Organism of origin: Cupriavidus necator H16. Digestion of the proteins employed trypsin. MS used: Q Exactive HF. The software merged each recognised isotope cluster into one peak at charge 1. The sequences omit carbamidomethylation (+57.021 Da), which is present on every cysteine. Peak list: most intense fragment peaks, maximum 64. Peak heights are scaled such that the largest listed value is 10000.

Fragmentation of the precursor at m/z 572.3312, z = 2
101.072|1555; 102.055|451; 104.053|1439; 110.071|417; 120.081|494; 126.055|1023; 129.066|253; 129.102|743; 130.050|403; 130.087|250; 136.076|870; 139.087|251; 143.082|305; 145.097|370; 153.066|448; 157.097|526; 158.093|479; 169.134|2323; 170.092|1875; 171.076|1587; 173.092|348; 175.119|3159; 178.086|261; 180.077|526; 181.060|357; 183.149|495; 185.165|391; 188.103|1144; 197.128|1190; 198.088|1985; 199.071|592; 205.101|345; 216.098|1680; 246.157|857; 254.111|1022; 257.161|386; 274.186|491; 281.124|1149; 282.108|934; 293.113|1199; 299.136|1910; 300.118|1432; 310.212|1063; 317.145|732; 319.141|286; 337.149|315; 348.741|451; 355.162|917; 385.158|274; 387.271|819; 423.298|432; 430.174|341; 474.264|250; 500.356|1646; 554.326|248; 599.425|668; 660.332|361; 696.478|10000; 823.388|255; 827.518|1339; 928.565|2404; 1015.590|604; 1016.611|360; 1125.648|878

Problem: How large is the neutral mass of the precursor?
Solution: First m/z − 1.00728, then × 2: 1142.648 Da.

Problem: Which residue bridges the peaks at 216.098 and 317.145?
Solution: Observed difference: 101.047. Matching residue: threonine (T). Residue mass: 101.048.

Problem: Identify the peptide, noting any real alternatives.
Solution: QSTMPVLLVR - 99%

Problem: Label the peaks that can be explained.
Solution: 101.072 a1, 104.053 imm M, 158.093 y1-NH3, 169.134 int(PV-CO), 175.119 y1, 188.103 a2, 197.128 int(PV), 198.088 b2-H2O, 199.071 b2-NH3, 216.098 b2, 257.161 y2-NH3, 274.186 y2, 299.136 b3-H2O, 300.118 b3-NH3, 310.212 int(PVL), 317.145 b3, 348.741 y6 2+, 387.271 y3, 423.298 int(PVLL), 430.174 b4-H2O, 500.356 y4, 599.425 y5, 696.478 y6, 827.518 y7, 928.565 y8, 1015.590 y9

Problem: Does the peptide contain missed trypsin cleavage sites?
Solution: Zero.

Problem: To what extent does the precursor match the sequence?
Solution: m/z (calc) = 572.3314; error = -0.3 ppm.

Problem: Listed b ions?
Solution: b2 and b3.

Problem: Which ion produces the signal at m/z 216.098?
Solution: The ion at m/z 216.098 is b2, corresponding to the first 2 residues (QS), charge 1+.